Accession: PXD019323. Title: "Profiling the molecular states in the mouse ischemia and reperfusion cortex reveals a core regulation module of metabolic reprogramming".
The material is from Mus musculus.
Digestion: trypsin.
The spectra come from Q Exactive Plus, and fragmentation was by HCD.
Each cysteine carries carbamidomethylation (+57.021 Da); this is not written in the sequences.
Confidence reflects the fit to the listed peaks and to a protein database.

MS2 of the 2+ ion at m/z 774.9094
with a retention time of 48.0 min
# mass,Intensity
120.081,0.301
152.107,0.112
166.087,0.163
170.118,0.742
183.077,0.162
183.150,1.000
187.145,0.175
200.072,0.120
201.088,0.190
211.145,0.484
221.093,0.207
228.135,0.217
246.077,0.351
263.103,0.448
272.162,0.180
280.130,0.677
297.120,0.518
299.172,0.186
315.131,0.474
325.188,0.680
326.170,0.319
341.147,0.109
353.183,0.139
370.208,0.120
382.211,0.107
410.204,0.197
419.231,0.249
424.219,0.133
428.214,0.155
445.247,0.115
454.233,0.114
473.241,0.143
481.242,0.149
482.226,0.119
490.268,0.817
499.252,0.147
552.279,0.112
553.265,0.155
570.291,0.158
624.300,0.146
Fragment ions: 166.087 y1; 280.130 y2; 490.268 y4; 201.088 b2; 315.131 b3; 428.214 b4; 499.252 b5; 570.291 b6; 263.103 y2-NH3; 473.241 y4-NH3; 183.077 b2-H2O; 297.120 b3-H2O; 410.204 b4-H2O; 481.242 b5-H2O; 482.226 b5-NH3; 552.279 b6-H2O; 553.265 b6-NH3; 624.300 b7-NH3; 183.150 PI-CO internal; 211.145 PI internal; 228.135 NL internal; 272.162 GK[hydroxyisobutyryl] internal; 299.172 ANL internal; 325.188 PIN internal; 370.208 ANLA internal; 419.231 FGK[hydroxyisobutyryl] internal; 120.081 immonium F
Likeliest peptide: EANLAAAFGK[hydroxyisobutyryl]PINF 0.90
Mods: hydroxyisobutyrylation on K10 | Formula: C72H109N17O21 | Precursor mass error: +3.8 ppm | Cleavages seen: 8 of 13 | Protein: Dihydrolipoyl dehydrogenase, mitochondrial (Dld, O08749) | Organism: Mus musculus